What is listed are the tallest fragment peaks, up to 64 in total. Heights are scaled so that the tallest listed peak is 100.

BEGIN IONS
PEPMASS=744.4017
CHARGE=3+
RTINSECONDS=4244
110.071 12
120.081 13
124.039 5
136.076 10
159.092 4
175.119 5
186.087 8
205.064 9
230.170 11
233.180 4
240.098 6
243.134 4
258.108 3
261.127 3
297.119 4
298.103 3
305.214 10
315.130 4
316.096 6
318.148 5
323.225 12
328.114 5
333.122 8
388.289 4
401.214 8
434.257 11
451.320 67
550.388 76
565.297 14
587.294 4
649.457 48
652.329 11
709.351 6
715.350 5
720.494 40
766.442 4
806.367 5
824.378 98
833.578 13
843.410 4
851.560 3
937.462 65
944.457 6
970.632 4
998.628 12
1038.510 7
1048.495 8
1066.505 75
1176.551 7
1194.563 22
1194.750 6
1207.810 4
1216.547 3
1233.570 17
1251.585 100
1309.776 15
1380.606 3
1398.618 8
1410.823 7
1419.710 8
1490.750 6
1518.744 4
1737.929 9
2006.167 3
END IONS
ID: (+304.21)-EMSGDLEQGM(+15.99)LAVVK(+304.21) - 0.99
Chemical formula: C83[13C]14H165N19[15N]4O31S2; Calculated monoisotopic mass: 2230.1834 Da; Mass error: -0.1 ppm; Explained intensity: 79%; Cleavages seen: 14 of 14; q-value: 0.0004; Neutral mass: 2230.183 Da
Fragment matches:
186.087,QG internal
205.064,GM(+15.99) internal
240.098,EQ-H2O internal
243.134,LE internal
258.108,EQ internal
261.127,M(+15.99)L internal
297.119,EQG-H2O internal
305.214,tag ion
315.130,EQG internal
318.148,GM(+15.99)L internal
333.122,QGM(+15.99) internal
434.257,b1
451.320,y1
550.388,y2
565.297,b2
649.457,y3
652.329,b3
709.351,b4
720.494,y4
806.367,b5-H2O
824.378,b5
833.578,y5
937.462,b6
1038.510,a7
1048.495,b7-H2O
1066.505,b7
1176.551,b8-H2O
1194.563,b8
1233.570,b9-H2O
1251.585,b9
1380.606,b10-H2O
1398.618,b10
1518.744,b12-CH4SO

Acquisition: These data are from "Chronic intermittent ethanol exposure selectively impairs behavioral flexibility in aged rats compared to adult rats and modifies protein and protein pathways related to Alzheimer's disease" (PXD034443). Organism of origin: Rattus norvegicus. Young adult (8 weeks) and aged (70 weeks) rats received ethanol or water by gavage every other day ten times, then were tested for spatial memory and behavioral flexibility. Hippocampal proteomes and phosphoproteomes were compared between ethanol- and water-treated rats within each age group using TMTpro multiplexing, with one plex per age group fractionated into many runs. Sample details: material: hippocampus; time: young adult (8 weeks old at start); tmt mix: ethanol gavage and water gavage rats; fraction: 20. Peptides were generated by digestion with trypsin. Spectra from Q Exactive HF.